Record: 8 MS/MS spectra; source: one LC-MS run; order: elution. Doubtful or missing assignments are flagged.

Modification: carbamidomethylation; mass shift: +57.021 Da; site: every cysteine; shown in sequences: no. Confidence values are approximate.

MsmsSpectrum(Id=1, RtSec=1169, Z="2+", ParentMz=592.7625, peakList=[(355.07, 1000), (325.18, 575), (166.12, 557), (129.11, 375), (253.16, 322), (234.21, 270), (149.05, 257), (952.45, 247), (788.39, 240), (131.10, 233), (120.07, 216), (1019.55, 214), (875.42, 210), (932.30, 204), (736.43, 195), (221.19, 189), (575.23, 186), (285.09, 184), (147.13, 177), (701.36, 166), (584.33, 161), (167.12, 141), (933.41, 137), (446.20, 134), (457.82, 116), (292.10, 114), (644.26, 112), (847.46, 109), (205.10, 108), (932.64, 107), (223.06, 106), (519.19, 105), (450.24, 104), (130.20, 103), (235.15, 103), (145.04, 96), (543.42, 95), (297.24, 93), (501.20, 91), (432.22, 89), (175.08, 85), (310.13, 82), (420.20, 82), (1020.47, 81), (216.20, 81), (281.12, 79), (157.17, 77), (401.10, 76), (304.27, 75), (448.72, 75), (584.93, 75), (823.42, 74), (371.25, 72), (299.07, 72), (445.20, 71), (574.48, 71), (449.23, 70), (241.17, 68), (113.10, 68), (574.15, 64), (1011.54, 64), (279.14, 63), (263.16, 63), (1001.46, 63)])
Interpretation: SRDSPTGSSGSF 99%
Chemical formula: C47H73N15O21; Calculated monoisotopic mass: 1183.5105 Da; Intensity explained: 29%
Peak identities:
166.12 y1
253.16 y2
310.13 y3
446.20 b4
543.42 b5
644.26 b6
701.36 b7
788.39 b8
875.42 b9
932.30 b10
1019.55 b11
1001.46 b11-H2O
216.20 a2
847.46 a9
120.07 immonium F
1020.47 b11 isotope

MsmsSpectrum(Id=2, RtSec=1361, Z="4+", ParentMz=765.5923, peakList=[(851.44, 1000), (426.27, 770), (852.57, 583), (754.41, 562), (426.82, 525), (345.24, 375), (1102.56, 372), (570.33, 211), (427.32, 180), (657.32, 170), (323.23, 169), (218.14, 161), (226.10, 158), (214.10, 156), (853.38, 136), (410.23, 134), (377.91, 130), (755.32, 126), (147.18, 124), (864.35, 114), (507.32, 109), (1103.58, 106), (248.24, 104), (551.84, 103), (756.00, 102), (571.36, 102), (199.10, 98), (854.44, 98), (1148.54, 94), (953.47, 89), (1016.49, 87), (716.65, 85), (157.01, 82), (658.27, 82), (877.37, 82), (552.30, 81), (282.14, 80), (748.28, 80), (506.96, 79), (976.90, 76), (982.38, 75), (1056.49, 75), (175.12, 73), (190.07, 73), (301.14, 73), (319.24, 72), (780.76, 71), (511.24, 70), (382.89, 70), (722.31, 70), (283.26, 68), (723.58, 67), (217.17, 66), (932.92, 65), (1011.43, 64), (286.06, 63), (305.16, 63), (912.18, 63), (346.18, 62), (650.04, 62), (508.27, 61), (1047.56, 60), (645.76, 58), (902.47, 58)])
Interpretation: GCSPPKS[+79.9663]PEKPPQSTSSESCPPSPQPTK 60%; else GCS[+79.9663]PPKSPEKPPQSTSSESCPPSPQPTK 5%; else GCSPPKSPEKPPQS[+79.9663]TSSESCPPSPQPTK 5%
Peak identities, taking the likeliest candidate:
147.18 y1
248.24 y2
345.24 y3
570.33 y5
657.32 y6
754.41 y7
377.91 y7^2+
851.44 y8
426.27 y8^2+
756.00 y21^3+
218.14 b2
305.16 b3
1148.54 b10
552.30 y5-H2O
780.76 b15-H3PO4^2+
864.35 b16-H2O^2+
932.92 b18-H3PO4^2+
190.07 a2
571.36 y5 isotope
658.27 y6 isotope
755.32 y7 isotope
852.57 y8 isotope

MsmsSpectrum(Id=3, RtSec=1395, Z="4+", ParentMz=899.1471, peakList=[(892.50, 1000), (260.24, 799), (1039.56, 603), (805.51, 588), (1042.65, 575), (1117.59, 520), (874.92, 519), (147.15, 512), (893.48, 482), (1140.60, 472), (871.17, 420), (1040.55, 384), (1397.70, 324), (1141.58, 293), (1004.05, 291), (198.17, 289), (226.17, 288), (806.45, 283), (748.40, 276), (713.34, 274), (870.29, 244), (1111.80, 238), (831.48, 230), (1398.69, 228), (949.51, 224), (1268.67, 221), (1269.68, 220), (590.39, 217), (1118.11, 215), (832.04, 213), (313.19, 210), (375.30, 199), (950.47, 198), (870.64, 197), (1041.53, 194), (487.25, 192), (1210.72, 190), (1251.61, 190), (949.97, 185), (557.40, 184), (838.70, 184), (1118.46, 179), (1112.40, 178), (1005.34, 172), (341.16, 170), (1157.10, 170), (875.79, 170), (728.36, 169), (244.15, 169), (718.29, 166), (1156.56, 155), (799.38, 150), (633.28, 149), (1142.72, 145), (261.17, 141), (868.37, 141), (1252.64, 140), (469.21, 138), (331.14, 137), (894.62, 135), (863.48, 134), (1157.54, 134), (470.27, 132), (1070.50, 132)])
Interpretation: S[+79.9663]SSKDSRPSQAAGDNQGDEAKEQTFSGGTSQDIK 35%; else SS[+79.9663]SKDSRPSQAAGDNQGDEAKEQTFSGGTSQDIK 25%; else SSS[+79.9663]KDSRPSQAAGDNQGDEAKEQTFSGGTSQDIK 20%; else SSSKDS[+79.9663]RPSQAAGDNQGDEAKEQTFSGGTSQDIK 5%
Peak identities, taking the likeliest candidate:
147.15 y1
260.24 y2
375.30 y3
590.39 y5
748.40 y7
805.51 y8
892.50 y9
1039.56 y10
1140.60 y11
1268.67 y12
1397.70 y13
863.48 y16^2+
949.51 y18^2+
1070.50 y20^2+
1156.56 y22^2+
1004.05 y29^3+
1251.61 y12-NH3
487.25 b5-H3PO4
557.40 b11-H3PO4^2+
868.37 b17-H2O^2+
1117.59 b33-H3PO4^3+
244.15 b3-H3PO4 or b5-H3PO4^2+
874.92 precursor-H3PO4^4+
806.45 y8 isotope
893.48 y9 isotope
1040.55 y10 isotope
1141.58 y11 isotope
1252.64 y12-NH3 isotope
1269.68 y12 isotope
1398.69 y13 isotope

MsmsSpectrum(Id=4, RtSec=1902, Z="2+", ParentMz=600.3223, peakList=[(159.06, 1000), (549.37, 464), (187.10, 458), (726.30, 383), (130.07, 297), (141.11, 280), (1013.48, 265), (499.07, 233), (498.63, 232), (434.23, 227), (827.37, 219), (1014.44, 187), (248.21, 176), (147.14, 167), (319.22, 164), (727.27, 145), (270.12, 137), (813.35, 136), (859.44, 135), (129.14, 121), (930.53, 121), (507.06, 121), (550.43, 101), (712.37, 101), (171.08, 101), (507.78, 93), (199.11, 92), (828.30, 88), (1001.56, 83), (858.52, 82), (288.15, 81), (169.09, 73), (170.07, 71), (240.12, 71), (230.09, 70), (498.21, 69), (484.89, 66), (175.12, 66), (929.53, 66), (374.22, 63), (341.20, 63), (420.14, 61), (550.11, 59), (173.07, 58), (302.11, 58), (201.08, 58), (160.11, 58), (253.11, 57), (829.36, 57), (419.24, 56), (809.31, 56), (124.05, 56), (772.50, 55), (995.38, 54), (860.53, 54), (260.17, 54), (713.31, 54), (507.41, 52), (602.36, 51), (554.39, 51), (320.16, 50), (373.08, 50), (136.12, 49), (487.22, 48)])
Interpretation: TPAASAVN[+0.9840]LAGAR 90%
Chemical formula: C50H86N16O18; Calculated monoisotopic mass: 1198.6306 Da; Intensity explained: 16%
Peak identities:
175.12 y1
374.22 y4
487.22 y5
602.36 y6
772.50 y8
859.44 y9
930.53 y10
1001.56 y11
199.11 b2
270.12 b3
341.20 b4
499.07 b6
809.31 b9-NH3
171.08 a2
860.53 y9 isotope

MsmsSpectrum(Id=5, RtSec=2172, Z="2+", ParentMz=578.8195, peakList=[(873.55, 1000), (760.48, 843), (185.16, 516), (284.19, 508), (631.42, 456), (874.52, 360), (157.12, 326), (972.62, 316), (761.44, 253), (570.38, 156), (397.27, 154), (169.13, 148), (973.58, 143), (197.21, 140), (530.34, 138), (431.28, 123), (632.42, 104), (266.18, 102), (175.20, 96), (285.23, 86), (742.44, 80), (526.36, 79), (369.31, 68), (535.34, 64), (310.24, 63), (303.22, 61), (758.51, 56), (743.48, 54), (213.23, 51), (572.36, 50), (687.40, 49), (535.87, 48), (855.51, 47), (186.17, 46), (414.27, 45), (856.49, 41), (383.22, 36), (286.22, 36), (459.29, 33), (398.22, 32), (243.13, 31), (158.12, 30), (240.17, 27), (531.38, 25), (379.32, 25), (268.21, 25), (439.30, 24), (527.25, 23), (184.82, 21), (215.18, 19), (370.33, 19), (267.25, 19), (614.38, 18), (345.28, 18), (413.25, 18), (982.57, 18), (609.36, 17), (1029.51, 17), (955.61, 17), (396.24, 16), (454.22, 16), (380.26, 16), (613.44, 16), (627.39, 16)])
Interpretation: SPVLETVQQR 99%
Chemical formula: C49H85N15O17; Calculated monoisotopic mass: 1155.6248 Da; Intensity explained: 81%
Peak identities:
175.20 y1
303.22 y2
431.28 y3
530.34 y4
631.42 y5
760.48 y6
873.55 y7
972.62 y8
535.34 y9^2+
185.16 b2
284.19 b3
397.27 b4
526.36 b5
627.39 b6
982.57 b9
413.25 y3-H2O
414.27 y3-NH3
613.44 y5-H2O
742.44 y6-H2O
855.51 y7-H2O
266.18 b3-H2O
379.32 b4-H2O
609.36 b6-H2O
157.12 a2
369.31 a4
398.22 b4 isotope
527.25 b5 isotope
531.38 y4 isotope
632.42 y5 isotope
761.44 y6 isotope
874.52 y7 isotope
973.58 y8 isotope

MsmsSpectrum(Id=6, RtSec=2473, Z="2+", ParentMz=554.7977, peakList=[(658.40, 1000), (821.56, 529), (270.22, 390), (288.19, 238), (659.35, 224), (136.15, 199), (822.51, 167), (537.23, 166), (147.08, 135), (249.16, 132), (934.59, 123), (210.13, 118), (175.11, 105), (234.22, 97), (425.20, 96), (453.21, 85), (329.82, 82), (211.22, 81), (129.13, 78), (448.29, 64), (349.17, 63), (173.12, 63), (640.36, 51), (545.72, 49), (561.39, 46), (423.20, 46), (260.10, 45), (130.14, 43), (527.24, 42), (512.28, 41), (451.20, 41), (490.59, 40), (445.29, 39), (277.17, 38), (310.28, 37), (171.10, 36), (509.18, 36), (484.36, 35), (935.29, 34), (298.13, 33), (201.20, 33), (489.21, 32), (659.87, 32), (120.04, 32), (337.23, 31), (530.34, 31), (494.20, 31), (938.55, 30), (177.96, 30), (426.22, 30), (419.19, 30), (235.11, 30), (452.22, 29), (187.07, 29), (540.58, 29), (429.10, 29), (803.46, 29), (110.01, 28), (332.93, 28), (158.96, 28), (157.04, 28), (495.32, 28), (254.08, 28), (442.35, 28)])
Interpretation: SSIYPLVDSK 99%
Chemical formula: C50H81N11O17; Calculated monoisotopic mass: 1107.5812 Da; Intensity explained: 67%
Peak identities:
234.22 y2
349.17 y3
448.29 y4
561.39 y5
658.40 y6
329.82 y6^2+
821.56 y7
934.59 y8
175.11 b2
288.19 b3
451.20 b4
129.13 y1-H2O
640.36 y6-H2O
803.46 y7-H2O
157.04 b2-H2O
270.22 b3-H2O
530.34 b5-H2O
260.10 a3
423.20 a4
147.08 a2 or y1
136.15 immonium Y
659.35 y6 isotope
822.51 y7 isotope

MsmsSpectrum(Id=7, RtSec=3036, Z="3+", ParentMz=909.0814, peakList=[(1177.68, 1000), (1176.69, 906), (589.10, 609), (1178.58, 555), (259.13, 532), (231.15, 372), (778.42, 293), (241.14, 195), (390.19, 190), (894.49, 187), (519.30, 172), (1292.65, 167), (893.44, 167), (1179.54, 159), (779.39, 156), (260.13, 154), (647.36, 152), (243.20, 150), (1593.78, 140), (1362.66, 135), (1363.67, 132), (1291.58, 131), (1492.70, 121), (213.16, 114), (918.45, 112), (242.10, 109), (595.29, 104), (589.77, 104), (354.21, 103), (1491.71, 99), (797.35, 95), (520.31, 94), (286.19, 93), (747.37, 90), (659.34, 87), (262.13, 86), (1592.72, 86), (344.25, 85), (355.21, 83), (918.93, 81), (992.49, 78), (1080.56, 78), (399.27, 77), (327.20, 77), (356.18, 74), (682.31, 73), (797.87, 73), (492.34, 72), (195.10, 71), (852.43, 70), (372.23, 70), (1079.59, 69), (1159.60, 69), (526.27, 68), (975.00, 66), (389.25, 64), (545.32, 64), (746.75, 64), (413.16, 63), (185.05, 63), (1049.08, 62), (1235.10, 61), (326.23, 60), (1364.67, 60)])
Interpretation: EELNGSFLN[+0.9840]QTEADPSVDMKEQSR 35%; else EELNGSFLNQ[+0.9840]TEADPSVDMKEQSR 10%; else EELN[+0.9840]GSFLNQTEADPSVDMKEQSR 10%
Peak identities, taking the likeliest candidate:
262.13 y2
390.19 y3
519.30 y4
647.36 y5
778.42 y6
893.44 y7
992.49 y8
1079.59 y9
1176.69 y10
589.10 y10^2+
1291.58 y11
1362.66 y12
1491.71 y13
1592.72 y14
797.35 y14^2+
918.45 y16^2+
747.37 y20^3+
1177.68 y21^2+
259.13 b2
241.14 b2-H2O
354.21 b3-H2O
526.27 b5-NH3
231.15 a2
344.25 a3
779.39 y6 isotope

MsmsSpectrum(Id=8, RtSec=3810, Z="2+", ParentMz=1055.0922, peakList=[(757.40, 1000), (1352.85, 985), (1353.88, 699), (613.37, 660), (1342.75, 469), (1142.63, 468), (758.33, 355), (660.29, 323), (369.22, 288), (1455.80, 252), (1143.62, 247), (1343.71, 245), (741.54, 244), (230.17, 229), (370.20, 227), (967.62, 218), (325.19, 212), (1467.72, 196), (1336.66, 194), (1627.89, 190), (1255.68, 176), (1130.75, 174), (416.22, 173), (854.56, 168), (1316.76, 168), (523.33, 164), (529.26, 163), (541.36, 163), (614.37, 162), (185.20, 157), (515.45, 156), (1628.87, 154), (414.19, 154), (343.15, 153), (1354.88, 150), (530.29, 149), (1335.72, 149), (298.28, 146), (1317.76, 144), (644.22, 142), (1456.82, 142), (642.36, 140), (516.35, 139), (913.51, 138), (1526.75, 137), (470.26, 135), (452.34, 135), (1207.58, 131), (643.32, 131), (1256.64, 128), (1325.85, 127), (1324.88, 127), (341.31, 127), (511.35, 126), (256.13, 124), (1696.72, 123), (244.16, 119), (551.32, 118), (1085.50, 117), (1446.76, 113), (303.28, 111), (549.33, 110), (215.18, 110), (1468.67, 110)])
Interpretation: IALALTAISLGTARPPPSMSAA 99%
Chemical formula: C93H161N25O28S; Calculated monoisotopic mass: 2108.1664 Da; Intensity explained: 56%
Peak identities:
660.29 y7
757.40 y8
913.51 y9
1085.50 y11
1142.63 y12
1255.68 y13
1342.75 y14
1455.80 y15
1526.75 y16
1627.89 y17
185.20 b2
298.28 b3
369.22 b4
854.56 b9
967.62 b10
1352.85 b14
230.17 y3-H2O
642.36 y7-H2O
341.31 a4
1324.88 a14
758.33 y8 isotope
1143.62 y12 isotope
1256.64 y13 isotope
1343.71 y14 isotope
1353.88 b14 isotope
1456.82 y15 isotope
1628.87 y17 isotope

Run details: Species of origin: Mus musculus. Recorded for this sample: strain: embryonic stem cells; material: nuclear extract; genotype: FLAG-BMAL1 expressing; treatment: anti-FLAG immunoprecipitation; extract: anti-FLAG pull-down, on-bead tryptic digest. The proteins were cleaved with trypsin. Which instrument and fragmentation? LTQ Orbitrap and HCD. Fragments were measured at unit resolution, so match them within 0.5 m/z.